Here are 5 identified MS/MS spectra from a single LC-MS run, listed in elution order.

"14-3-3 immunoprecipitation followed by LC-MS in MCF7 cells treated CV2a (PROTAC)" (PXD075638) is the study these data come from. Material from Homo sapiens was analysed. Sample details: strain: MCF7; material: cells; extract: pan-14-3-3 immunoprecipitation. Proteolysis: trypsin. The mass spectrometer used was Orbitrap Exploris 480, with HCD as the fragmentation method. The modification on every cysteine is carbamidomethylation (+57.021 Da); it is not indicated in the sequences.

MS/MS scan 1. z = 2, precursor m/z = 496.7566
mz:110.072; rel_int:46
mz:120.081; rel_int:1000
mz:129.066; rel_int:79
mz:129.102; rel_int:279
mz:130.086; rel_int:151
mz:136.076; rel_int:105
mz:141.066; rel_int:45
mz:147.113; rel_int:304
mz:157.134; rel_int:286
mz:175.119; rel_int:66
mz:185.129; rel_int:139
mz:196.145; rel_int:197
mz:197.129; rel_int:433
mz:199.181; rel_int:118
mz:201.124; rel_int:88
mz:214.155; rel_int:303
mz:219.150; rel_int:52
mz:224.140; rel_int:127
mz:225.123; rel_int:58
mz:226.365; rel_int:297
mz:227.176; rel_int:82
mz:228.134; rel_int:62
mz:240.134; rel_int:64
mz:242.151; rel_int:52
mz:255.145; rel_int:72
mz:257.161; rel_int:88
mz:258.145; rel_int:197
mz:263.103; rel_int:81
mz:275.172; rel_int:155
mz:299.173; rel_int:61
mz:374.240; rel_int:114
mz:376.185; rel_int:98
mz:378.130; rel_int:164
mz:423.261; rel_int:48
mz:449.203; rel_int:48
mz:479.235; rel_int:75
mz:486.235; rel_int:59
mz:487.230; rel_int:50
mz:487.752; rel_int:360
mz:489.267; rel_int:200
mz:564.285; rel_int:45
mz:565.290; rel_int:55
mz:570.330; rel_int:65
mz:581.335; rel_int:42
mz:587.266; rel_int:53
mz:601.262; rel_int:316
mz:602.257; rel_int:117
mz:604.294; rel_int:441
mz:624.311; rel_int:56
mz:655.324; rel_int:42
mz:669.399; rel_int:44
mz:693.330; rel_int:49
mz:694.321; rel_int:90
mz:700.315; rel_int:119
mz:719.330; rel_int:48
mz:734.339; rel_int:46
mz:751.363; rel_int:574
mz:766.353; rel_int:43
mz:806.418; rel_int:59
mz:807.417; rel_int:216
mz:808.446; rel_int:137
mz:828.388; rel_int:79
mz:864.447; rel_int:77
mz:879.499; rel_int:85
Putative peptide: QLFDDVQK
Estimated confidence: 99%
Calculated monoisotopic mass: 991.4975 Da; Mass error: +1.2 ppm; Bond coverage: 7 of 7; Order not shown by the fragments: none
Assigned peaks:
mz:110.072; rel_int:46; id:?
mz:120.081; rel_int:1000; id:imm. F
mz:129.066; rel_int:79; id:?
mz:129.102; rel_int:279; id:y1-H2O
mz:130.086; rel_int:151; id:y1-NH3
mz:136.076; rel_int:105; id:?
mz:141.066; rel_int:45; id:?
mz:147.113; rel_int:304; id:y1
mz:157.134; rel_int:286; id:?
mz:175.119; rel_int:66; id:?
mz:185.129; rel_int:139; id:?
mz:196.145; rel_int:197; id:?
mz:197.129; rel_int:433; id:?
mz:199.181; rel_int:118; id:?
mz:201.124; rel_int:88; id:?
mz:214.155; rel_int:303; id:a2
mz:219.150; rel_int:52; id:?
mz:224.140; rel_int:127; id:b2-H2O
mz:225.123; rel_int:58; id:b2-NH3
mz:226.365; rel_int:297; id:?
mz:227.176; rel_int:82; id:?
mz:228.134; rel_int:62; id:VQ internal
mz:240.134; rel_int:64; id:?
mz:242.151; rel_int:52; id:b2
mz:255.145; rel_int:72; id:?
mz:257.161; rel_int:88; id:y2-H2O
mz:258.145; rel_int:197; id:y2-NH3
mz:263.103; rel_int:81; id:FD internal
mz:275.172; rel_int:155; id:y2
mz:299.173; rel_int:61; id:?
mz:374.240; rel_int:114; id:y3
mz:376.185; rel_int:98; id:y6^2
mz:378.130; rel_int:164; id:FDD internal
mz:423.261; rel_int:48; id:?
mz:449.203; rel_int:48; id:?
mz:479.235; rel_int:75; id:?
mz:486.235; rel_int:59; id:b4-H2O
mz:487.230; rel_int:50; id:?
mz:487.752; rel_int:360; id:parent-H2O^2
mz:489.267; rel_int:200; id:y4
mz:564.285; rel_int:45; id:?
mz:565.290; rel_int:55; id:?
mz:570.330; rel_int:65; id:?
mz:581.335; rel_int:42; id:?
mz:587.266; rel_int:53; id:y5-NH3
mz:601.262; rel_int:316; id:b5-H2O
mz:602.257; rel_int:117; id:?
mz:604.294; rel_int:441; id:y5
mz:624.311; rel_int:56; id:?
mz:655.324; rel_int:42; id:?
mz:669.399; rel_int:44; id:?
mz:693.330; rel_int:49; id:?
mz:694.321; rel_int:90; id:?
mz:700.315; rel_int:119; id:?
mz:719.330; rel_int:48; id:?
mz:734.339; rel_int:46; id:y6-NH3
mz:751.363; rel_int:574; id:y6
mz:766.353; rel_int:43; id:?
mz:806.418; rel_int:59; id:?
mz:807.417; rel_int:216; id:?
mz:808.446; rel_int:137; id:?
mz:828.388; rel_int:79; id:b7-H2O
mz:864.447; rel_int:77; id:y7
mz:879.499; rel_int:85; id:?

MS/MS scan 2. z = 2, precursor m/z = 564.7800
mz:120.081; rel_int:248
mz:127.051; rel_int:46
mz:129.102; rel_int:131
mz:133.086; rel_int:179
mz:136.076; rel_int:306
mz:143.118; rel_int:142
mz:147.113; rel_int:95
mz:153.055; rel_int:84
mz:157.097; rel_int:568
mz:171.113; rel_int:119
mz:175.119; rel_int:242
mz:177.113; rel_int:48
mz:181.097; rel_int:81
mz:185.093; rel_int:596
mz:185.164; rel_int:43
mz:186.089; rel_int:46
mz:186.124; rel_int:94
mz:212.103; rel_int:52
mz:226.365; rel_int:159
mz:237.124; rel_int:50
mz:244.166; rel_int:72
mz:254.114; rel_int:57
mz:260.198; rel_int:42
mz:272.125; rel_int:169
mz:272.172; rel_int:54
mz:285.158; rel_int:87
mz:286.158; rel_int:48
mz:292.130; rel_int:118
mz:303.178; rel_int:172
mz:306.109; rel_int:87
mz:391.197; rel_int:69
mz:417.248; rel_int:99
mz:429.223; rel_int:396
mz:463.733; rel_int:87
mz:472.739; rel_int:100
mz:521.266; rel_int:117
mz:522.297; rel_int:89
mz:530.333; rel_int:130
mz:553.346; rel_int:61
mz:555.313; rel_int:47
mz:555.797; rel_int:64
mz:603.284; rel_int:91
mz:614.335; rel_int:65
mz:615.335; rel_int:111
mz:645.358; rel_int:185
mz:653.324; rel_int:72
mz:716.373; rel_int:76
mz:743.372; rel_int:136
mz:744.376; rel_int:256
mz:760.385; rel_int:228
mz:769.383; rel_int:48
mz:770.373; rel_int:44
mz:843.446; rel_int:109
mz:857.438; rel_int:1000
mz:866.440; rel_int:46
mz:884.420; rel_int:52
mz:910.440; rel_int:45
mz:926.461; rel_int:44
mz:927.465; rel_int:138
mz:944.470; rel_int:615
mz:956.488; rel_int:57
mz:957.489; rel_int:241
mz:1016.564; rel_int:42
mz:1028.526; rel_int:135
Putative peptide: SPSPDDILER
Estimated confidence: 99%
Calculated monoisotopic mass: 1127.5459 Da; Mass error: -0.4 ppm; Bond coverage: 8 of 9; Order not shown by the fragments: L8-E9
Assigned peaks:
mz:120.081; rel_int:248; id:?
mz:127.051; rel_int:46; id:?
mz:129.102; rel_int:131; id:?
mz:133.086; rel_int:179; id:?
mz:136.076; rel_int:306; id:?
mz:143.118; rel_int:142; id:?
mz:147.113; rel_int:95; id:?
mz:153.055; rel_int:84; id:?
mz:157.097; rel_int:568; id:a2
mz:171.113; rel_int:119; id:?
mz:175.119; rel_int:242; id:y1
mz:177.113; rel_int:48; id:?
mz:181.097; rel_int:81; id:?
mz:185.093; rel_int:596; id:b2
mz:185.164; rel_int:43; id:?
mz:186.089; rel_int:46; id:?
mz:186.124; rel_int:94; id:?
mz:212.103; rel_int:52; id:?
mz:226.365; rel_int:159; id:?
mz:237.124; rel_int:50; id:?
mz:244.166; rel_int:72; id:?
mz:254.114; rel_int:57; id:b3-H2O
mz:260.198; rel_int:42; id:?
mz:272.125; rel_int:169; id:b3
mz:272.172; rel_int:54; id:?
mz:285.158; rel_int:87; id:?
mz:286.158; rel_int:48; id:?
mz:292.130; rel_int:118; id:?
mz:303.178; rel_int:172; id:?
mz:306.109; rel_int:87; id:?
mz:391.197; rel_int:69; id:?
mz:417.248; rel_int:99; id:y3
mz:429.223; rel_int:396; id:y7^2
mz:463.733; rel_int:87; id:y8-H2O^2
mz:472.739; rel_int:100; id:y8^2
mz:521.266; rel_int:117; id:y9^2
mz:522.297; rel_int:89; id:?
mz:530.333; rel_int:130; id:y4
mz:553.346; rel_int:61; id:?
mz:555.313; rel_int:47; id:?
mz:555.797; rel_int:64; id:?
mz:603.284; rel_int:91; id:?
mz:614.335; rel_int:65; id:?
mz:615.335; rel_int:111; id:?
mz:645.358; rel_int:185; id:y5
mz:653.324; rel_int:72; id:?
mz:716.373; rel_int:76; id:?
mz:743.372; rel_int:136; id:?
mz:744.376; rel_int:256; id:?
mz:760.385; rel_int:228; id:y6
mz:769.383; rel_int:48; id:?
mz:770.373; rel_int:44; id:?
mz:843.446; rel_int:109; id:?
mz:857.438; rel_int:1000; id:y7
mz:866.440; rel_int:46; id:?
mz:884.420; rel_int:52; id:?
mz:910.440; rel_int:45; id:?
mz:926.461; rel_int:44; id:y8-H2O
mz:927.465; rel_int:138; id:?
mz:944.470; rel_int:615; id:y8
mz:956.488; rel_int:57; id:?
mz:957.489; rel_int:241; id:?
mz:1016.564; rel_int:42; id:?
mz:1028.526; rel_int:135; id:?
Probably mixed in: VANVELYYR, 2+, precursor 563.79. Ions: b2 171.11, b3 285.16, y4 614.34, y5 743.37, y7 956.49

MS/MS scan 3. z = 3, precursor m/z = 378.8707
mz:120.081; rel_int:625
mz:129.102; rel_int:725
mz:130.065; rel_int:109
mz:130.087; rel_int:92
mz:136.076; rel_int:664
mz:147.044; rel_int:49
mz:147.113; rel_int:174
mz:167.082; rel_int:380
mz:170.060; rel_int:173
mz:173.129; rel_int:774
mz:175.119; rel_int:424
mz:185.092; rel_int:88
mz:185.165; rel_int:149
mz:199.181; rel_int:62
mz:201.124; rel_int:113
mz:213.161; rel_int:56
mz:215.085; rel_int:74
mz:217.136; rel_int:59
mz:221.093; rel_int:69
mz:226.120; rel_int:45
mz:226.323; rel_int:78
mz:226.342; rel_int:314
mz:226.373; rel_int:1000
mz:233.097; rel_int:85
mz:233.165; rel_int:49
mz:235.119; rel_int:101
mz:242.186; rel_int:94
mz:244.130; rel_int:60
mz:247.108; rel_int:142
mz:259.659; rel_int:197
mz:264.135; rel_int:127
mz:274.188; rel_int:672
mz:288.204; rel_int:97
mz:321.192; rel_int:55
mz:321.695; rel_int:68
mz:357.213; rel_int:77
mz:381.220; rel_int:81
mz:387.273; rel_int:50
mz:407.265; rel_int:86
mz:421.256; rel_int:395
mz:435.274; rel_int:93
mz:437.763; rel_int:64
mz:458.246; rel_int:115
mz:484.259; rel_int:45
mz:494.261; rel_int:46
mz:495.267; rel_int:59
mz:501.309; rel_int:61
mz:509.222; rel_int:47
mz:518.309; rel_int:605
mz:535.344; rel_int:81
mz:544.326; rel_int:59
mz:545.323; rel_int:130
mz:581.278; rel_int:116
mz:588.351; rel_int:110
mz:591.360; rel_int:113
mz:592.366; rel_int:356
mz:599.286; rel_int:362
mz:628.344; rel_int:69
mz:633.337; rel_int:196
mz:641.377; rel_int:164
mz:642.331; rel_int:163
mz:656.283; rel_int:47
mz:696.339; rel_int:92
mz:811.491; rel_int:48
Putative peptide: EMLKDPFVR
Estimated confidence: 99%
Calculated monoisotopic mass: 1133.5903 Da; Mass error: -0.0 ppm; Bond coverage: 7 of 8; Order not shown by the fragments: E1-M2
Assigned peaks:
mz:120.081; rel_int:625; id:imm. F
mz:129.102; rel_int:725; id:?
mz:130.065; rel_int:109; id:?
mz:130.087; rel_int:92; id:?
mz:136.076; rel_int:664; id:?
mz:147.044; rel_int:49; id:?
mz:147.113; rel_int:174; id:?
mz:167.082; rel_int:380; id:?
mz:170.060; rel_int:173; id:?
mz:173.129; rel_int:774; id:?
mz:175.119; rel_int:424; id:y1
mz:185.092; rel_int:88; id:?
mz:185.165; rel_int:149; id:?
mz:199.181; rel_int:62; id:?
mz:201.124; rel_int:113; id:?
mz:213.161; rel_int:56; id:?
mz:215.085; rel_int:74; id:?
mz:217.136; rel_int:59; id:?
mz:221.093; rel_int:69; id:?
mz:226.120; rel_int:45; id:?
mz:226.323; rel_int:78; id:?
mz:226.342; rel_int:314; id:?
mz:226.373; rel_int:1000; id:?
mz:233.097; rel_int:85; id:a2
mz:233.165; rel_int:49; id:?
mz:235.119; rel_int:101; id:?
mz:242.186; rel_int:94; id:?
mz:244.130; rel_int:60; id:?
mz:247.108; rel_int:142; id:?
mz:259.659; rel_int:197; id:y4^2
mz:264.135; rel_int:127; id:?
mz:274.188; rel_int:672; id:y2
mz:288.204; rel_int:97; id:?
mz:321.192; rel_int:55; id:?
mz:321.695; rel_int:68; id:?
mz:357.213; rel_int:77; id:LKD internal
mz:381.220; rel_int:81; id:y6^2
mz:387.273; rel_int:50; id:?
mz:407.265; rel_int:86; id:?
mz:421.256; rel_int:395; id:y3
mz:435.274; rel_int:93; id:?
mz:437.763; rel_int:64; id:y7^2
mz:458.246; rel_int:115; id:?
mz:484.259; rel_int:45; id:b4-H2O
mz:494.261; rel_int:46; id:?
mz:495.267; rel_int:59; id:?
mz:501.309; rel_int:61; id:?
mz:509.222; rel_int:47; id:?
mz:518.309; rel_int:605; id:y4
mz:535.344; rel_int:81; id:?
mz:544.326; rel_int:59; id:?
mz:545.323; rel_int:130; id:?
mz:581.278; rel_int:116; id:?
mz:588.351; rel_int:110; id:?
mz:591.360; rel_int:113; id:?
mz:592.366; rel_int:356; id:?
mz:599.286; rel_int:362; id:b5-H2O
mz:628.344; rel_int:69; id:?
mz:633.337; rel_int:196; id:y5
mz:641.377; rel_int:164; id:?
mz:642.331; rel_int:163; id:?
mz:656.283; rel_int:47; id:?
mz:696.339; rel_int:92; id:b6-H2O
mz:811.491; rel_int:48; id:?

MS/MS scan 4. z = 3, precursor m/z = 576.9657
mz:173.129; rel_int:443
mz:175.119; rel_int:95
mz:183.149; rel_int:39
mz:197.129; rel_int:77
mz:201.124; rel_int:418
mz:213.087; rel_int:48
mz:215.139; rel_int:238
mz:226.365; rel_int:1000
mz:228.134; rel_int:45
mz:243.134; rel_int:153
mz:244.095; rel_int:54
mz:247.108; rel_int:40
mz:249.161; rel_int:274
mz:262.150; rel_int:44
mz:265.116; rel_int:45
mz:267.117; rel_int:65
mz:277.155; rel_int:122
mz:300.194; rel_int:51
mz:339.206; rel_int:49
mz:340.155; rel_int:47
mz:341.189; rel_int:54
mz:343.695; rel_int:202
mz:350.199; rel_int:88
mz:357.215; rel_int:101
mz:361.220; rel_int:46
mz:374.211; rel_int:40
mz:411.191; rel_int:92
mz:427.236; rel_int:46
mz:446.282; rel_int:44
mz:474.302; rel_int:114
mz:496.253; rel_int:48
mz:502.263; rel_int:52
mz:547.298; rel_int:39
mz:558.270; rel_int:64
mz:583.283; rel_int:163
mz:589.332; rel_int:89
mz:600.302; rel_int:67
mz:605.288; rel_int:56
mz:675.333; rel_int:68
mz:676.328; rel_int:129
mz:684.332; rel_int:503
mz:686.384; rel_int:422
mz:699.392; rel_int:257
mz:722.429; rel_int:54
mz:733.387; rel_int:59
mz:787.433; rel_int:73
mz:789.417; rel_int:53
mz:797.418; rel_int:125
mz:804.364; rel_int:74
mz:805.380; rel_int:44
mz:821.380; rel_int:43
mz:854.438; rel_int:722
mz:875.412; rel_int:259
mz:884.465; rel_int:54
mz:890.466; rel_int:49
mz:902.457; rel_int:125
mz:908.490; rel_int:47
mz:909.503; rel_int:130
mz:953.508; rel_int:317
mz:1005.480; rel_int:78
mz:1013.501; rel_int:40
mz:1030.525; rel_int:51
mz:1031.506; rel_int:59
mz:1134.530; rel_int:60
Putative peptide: LEAQSAVQDTPDIVSR
Estimated confidence: 99%
Calculated monoisotopic mass: 1727.8690 Da; Mass error: +3.6 ppm; Bond coverage: 11 of 15; Order not shown by the fragments: L1-E2, A3-A6
Assigned peaks:
mz:173.129; rel_int:443; id:?
mz:175.119; rel_int:95; id:y1
mz:183.149; rel_int:39; id:?
mz:197.129; rel_int:77; id:?
mz:201.124; rel_int:418; id:?
mz:213.087; rel_int:48; id:?
mz:215.139; rel_int:238; id:a2
mz:226.365; rel_int:1000; id:?
mz:228.134; rel_int:45; id:?
mz:243.134; rel_int:153; id:b2
mz:244.095; rel_int:54; id:?
mz:247.108; rel_int:40; id:?
mz:249.161; rel_int:274; id:?
mz:262.150; rel_int:44; id:y2
mz:265.116; rel_int:45; id:?
mz:267.117; rel_int:65; id:?
mz:277.155; rel_int:122; id:?
mz:300.194; rel_int:51; id:IVS internal
mz:339.206; rel_int:49; id:?
mz:340.155; rel_int:47; id:?
mz:341.189; rel_int:54; id:?
mz:343.695; rel_int:202; id:y6^2
mz:350.199; rel_int:88; id:?
mz:357.215; rel_int:101; id:?
mz:361.220; rel_int:46; id:y3
mz:374.211; rel_int:40; id:?
mz:411.191; rel_int:92; id:?
mz:427.236; rel_int:46; id:?
mz:446.282; rel_int:44; id:?
mz:474.302; rel_int:114; id:y4
mz:496.253; rel_int:48; id:y14^3
mz:502.263; rel_int:52; id:?
mz:547.298; rel_int:39; id:?
mz:558.270; rel_int:64; id:?
mz:583.283; rel_int:163; id:?
mz:589.332; rel_int:89; id:y5
mz:600.302; rel_int:67; id:b6
mz:605.288; rel_int:56; id:?
mz:675.333; rel_int:68; id:?
mz:676.328; rel_int:129; id:?
mz:684.332; rel_int:503; id:?
mz:686.384; rel_int:422; id:y6
mz:699.392; rel_int:257; id:?
mz:722.429; rel_int:54; id:?
mz:733.387; rel_int:59; id:?
mz:787.433; rel_int:73; id:y7
mz:789.417; rel_int:53; id:?
mz:797.418; rel_int:125; id:?
mz:804.364; rel_int:74; id:?
mz:805.380; rel_int:44; id:?
mz:821.380; rel_int:43; id:?
mz:854.438; rel_int:722; id:?
mz:875.412; rel_int:259; id:?
mz:884.465; rel_int:54; id:?
mz:890.466; rel_int:49; id:?
mz:902.457; rel_int:125; id:y8
mz:908.490; rel_int:47; id:?
mz:909.503; rel_int:130; id:?
mz:953.508; rel_int:317; id:?
mz:1005.480; rel_int:78; id:?
mz:1013.501; rel_int:40; id:y9-NH3
mz:1030.525; rel_int:51; id:y9
mz:1031.506; rel_int:59; id:?
mz:1134.530; rel_int:60; id:?

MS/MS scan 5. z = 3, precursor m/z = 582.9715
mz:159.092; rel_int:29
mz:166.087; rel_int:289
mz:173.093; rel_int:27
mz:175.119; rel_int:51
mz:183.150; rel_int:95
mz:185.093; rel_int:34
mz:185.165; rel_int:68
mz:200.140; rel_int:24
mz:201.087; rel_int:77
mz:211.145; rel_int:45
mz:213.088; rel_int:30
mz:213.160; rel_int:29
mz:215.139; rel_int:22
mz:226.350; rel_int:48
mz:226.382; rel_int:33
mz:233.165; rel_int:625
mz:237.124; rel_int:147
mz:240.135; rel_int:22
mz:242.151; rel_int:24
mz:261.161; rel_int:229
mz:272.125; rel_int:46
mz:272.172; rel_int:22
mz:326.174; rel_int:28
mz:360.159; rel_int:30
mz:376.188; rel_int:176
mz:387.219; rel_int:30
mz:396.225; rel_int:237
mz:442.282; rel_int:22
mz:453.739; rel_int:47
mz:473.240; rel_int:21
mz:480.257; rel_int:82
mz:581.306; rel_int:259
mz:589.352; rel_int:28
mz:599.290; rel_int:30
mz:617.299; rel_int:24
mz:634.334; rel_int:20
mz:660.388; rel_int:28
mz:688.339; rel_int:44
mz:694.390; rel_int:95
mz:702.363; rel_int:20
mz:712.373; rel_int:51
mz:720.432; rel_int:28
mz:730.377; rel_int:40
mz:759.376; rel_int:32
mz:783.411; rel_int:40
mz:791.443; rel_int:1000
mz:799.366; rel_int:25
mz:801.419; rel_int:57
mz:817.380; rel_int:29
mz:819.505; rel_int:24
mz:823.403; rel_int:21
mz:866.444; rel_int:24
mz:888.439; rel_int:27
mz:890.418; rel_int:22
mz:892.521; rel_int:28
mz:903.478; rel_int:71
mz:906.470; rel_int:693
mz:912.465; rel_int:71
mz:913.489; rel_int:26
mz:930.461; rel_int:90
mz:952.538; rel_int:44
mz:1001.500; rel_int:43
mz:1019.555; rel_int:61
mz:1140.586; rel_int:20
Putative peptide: NLQLQLFMAQQEQR
Estimated confidence: 90%
Calculated monoisotopic mass: 1745.8883 Da; Mass error: +2.5 ppm; Bond coverage: 4 of 13; Order not shown by the fragments: N1-F7, Q10-Q13
Assigned peaks:
mz:159.092; rel_int:29; id:?
mz:166.087; rel_int:289; id:?
mz:173.093; rel_int:27; id:?
mz:175.119; rel_int:51; id:y1
mz:183.150; rel_int:95; id:?
mz:185.093; rel_int:34; id:?
mz:185.165; rel_int:68; id:?
mz:200.140; rel_int:24; id:a2
mz:201.087; rel_int:77; id:?
mz:211.145; rel_int:45; id:?
mz:213.088; rel_int:30; id:?
mz:213.160; rel_int:29; id:?
mz:215.139; rel_int:22; id:?
mz:226.350; rel_int:48; id:?
mz:226.382; rel_int:33; id:?
mz:233.165; rel_int:625; id:?
mz:237.124; rel_int:147; id:?
mz:240.135; rel_int:22; id:?
mz:242.151; rel_int:24; id:?
mz:261.161; rel_int:229; id:?
mz:272.125; rel_int:46; id:y4-NH3^2
mz:272.172; rel_int:22; id:?
mz:326.174; rel_int:28; id:?
mz:360.159; rel_int:30; id:?
mz:376.188; rel_int:176; id:?
mz:387.219; rel_int:30; id:?
mz:396.225; rel_int:237; id:?
mz:442.282; rel_int:22; id:?
mz:453.739; rel_int:47; id:?
mz:473.240; rel_int:21; id:?
mz:480.257; rel_int:82; id:?
mz:581.306; rel_int:259; id:?
mz:589.352; rel_int:28; id:?
mz:599.290; rel_int:30; id:?
mz:617.299; rel_int:24; id:?
mz:634.334; rel_int:20; id:?
mz:660.388; rel_int:28; id:?
mz:688.339; rel_int:44; id:y5
mz:694.390; rel_int:95; id:?
mz:702.363; rel_int:20; id:?
mz:712.373; rel_int:51; id:?
mz:720.432; rel_int:28; id:?
mz:730.377; rel_int:40; id:?
mz:759.376; rel_int:32; id:y6
mz:783.411; rel_int:40; id:?
mz:791.443; rel_int:1000; id:?
mz:799.366; rel_int:25; id:?
mz:801.419; rel_int:57; id:?
mz:817.380; rel_int:29; id:?
mz:819.505; rel_int:24; id:?
mz:823.403; rel_int:21; id:?
mz:866.444; rel_int:24; id:?
mz:888.439; rel_int:27; id:?
mz:890.418; rel_int:22; id:y7
mz:892.521; rel_int:28; id:?
mz:903.478; rel_int:71; id:?
mz:906.470; rel_int:693; id:?
mz:912.465; rel_int:71; id:?
mz:913.489; rel_int:26; id:?
mz:930.461; rel_int:90; id:?
mz:952.538; rel_int:44; id:?
mz:1001.500; rel_int:43; id:?
mz:1019.555; rel_int:61; id:?
mz:1140.586; rel_int:20; id:?
Probably mixed in: FLDPITGTFR, 2+, precursor 583.81. Ions: b2 261.16, b3 376.19, b4 473.24, y4 480.26, y5 581.31, y6 694.39, y7 791.44, y8 906.47, y9 1019.56